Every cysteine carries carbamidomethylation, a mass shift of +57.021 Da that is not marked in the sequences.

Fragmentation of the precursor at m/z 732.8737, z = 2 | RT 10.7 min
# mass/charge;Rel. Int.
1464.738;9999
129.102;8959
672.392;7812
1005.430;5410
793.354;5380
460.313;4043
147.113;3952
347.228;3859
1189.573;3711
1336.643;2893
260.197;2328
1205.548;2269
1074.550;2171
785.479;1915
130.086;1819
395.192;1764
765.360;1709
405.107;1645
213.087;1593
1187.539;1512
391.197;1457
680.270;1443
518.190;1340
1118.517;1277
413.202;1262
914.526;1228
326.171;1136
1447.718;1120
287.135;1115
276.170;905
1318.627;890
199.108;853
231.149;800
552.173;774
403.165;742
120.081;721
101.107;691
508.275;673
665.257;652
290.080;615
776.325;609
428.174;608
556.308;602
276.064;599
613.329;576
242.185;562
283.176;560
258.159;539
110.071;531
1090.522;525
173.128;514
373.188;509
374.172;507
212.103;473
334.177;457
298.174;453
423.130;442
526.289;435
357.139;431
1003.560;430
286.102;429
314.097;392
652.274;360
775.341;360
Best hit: KFDCELPDISLK, probability 99%
Modifications: only the fixed ones | Cleavages seen: 10 of 11
Ion assignments: prec (1464.738), y(1)-H2O (129.102), y(6) (672.392), b(8) (1005.430), b(6) (793.354), y(4) (460.313), y(1) (147.113), y(3) (347.228), y(10) (1189.573), y(11) (1336.643), y(2) (260.197), b(10) (1205.548), y(9) (1074.550), y(7) (785.479), y(1)-NH3 (130.086), a(6) (765.360), int. DCE (405.107), int. PD (213.087), b(10)-H2O (1187.539), b(3) (391.197), b(5) (680.270), int. DCEL (518.190), b(9) (1118.517), int. PDIS (413.202), y(8) (914.526), int. LPD (326.171), b(2) (276.170), b(11) (1318.627), int. FDCE (552.173), int. CEL (403.165), immonium F (120.081), a(1) (101.107), int. CE (290.080), b(6)-NH3 (776.325), int. DC (276.064), y(2)-H2O (242.185), b(2)-H2O (258.159), a(9) (1090.522), b(3)-H2O (373.188), b(3)-NH3 (374.172), int. FDC (423.130), int. PDISL (526.289), a(5) (652.274), b(6)-H2O (775.341)

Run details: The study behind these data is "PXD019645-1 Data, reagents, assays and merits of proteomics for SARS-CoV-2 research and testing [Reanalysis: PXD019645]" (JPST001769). Proteolysis: trypsin. For these measurements the instrument was Orbitrap Fusion Lumos.